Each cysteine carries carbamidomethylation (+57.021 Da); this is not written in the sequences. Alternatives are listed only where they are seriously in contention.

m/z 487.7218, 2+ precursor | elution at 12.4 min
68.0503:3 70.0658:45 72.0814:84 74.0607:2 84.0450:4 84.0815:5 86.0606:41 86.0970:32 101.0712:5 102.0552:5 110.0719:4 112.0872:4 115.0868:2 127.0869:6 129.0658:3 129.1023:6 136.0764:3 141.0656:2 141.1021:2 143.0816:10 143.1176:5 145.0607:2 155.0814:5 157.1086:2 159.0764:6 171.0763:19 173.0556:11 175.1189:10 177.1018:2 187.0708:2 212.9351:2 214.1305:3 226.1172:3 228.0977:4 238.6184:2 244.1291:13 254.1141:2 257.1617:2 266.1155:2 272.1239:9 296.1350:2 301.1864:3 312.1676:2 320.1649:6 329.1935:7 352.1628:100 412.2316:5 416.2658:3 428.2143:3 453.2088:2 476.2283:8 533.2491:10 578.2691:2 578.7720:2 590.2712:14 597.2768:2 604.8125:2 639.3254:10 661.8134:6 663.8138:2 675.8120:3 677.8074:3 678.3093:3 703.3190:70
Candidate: DGVP[+15.9949]GGP[+15.9949]GMR
Assignment confidence: fairly confident
Alternatives: DGVP[+15.9949]GGPGM[+15.9949]R, doubtful
Localization is not certain.
Intensity explained: 65%; Cleavages seen: 6 of 9; Observed mass: 973.429 Da
Fragment matches (best match):
ion	m/z
imm. P	70.0658
imm. V	72.0814
imm. R-17	112.0872
P[+15.9949]G-28 internal	143.0816
a2	145.0607
y1-18	157.1086
P[+15.9949]G internal	171.0763
b2	173.0556
y1	175.1189
P[+15.9949]GG internal	228.0977
a3	244.1291
b3-18	254.1141
b3	272.1239
y7^2	352.1628
y4	476.2283
y5	533.2491
y6	590.2712
y7	703.3190

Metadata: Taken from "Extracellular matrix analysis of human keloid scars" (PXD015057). Source organism: Homo sapiens. Experimental condition: material: dermis (de-epithelialized skin); extract: 4 M guanidine hydrochloride (integral ECM fraction). Proteolysis: trypsin. Source instrument: Q Exactive.